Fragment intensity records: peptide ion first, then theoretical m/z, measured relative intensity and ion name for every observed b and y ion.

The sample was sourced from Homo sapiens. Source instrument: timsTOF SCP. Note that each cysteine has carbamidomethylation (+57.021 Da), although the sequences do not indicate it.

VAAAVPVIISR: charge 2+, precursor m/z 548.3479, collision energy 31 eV
[242.150:386] <b3>
[262.151:185] <y2>
[313.187:370] <b4>
[412.255:156] <b5>
[488.319:227] <y4>
[509.308:209] <b6>
[587.388:246] <y5>
[684.440:999] <y6>
[783.509:206] <y7>
[854.546:259] <y8>
[925.583:293] <y9>
[996.620:124] <y10>

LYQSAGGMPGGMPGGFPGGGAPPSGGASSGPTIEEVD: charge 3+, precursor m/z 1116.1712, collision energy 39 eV
[233.113:911] <y2>
[362.156:812] <y3>
[405.213:480] <b3>
[491.198:999] <y4>
[492.245:666] <b4>
[604.282:695] <y5>
[620.304:617] <b6>
[677.325:676] <b7>
[802.383:676] <y7>
[808.366:930] <b8>
[859.404:852] <y8>
[905.419:784] <b9>
[946.436:588] <y9>
[1019.461:754] <b11>
[1033.468:372] <y10>
[1150.502:538] <b12>
[1161.527:372] <y12>
[1305.580:108] <y14>
[1402.633:186] <y15>
[1499.686:274] <y16>
[1508.666:88] <b16>

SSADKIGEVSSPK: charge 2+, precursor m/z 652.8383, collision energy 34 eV
[244.166:540] <y2>
[246.108:250] <b3>
[331.198:403] <y3>
[361.135:983] <b4>
[418.230:999] <y4>
[489.230:854] <b5>
[517.298:830] <y5>
[602.314:814] <b6>
[646.341:403] <y6>
[659.336:604] <b7>
[703.362:838] <y7>
[816.446:226] <y8>
[944.541:588] <y9>
[974.479:161] <b10>
[1059.568:556] <y10>

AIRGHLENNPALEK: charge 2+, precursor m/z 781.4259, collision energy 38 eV
[389.239:620] <y3>
[535.310:999] <b5>
[557.329:473] <y5>
[648.394:673] <b6>
[1173.612:526] <b11>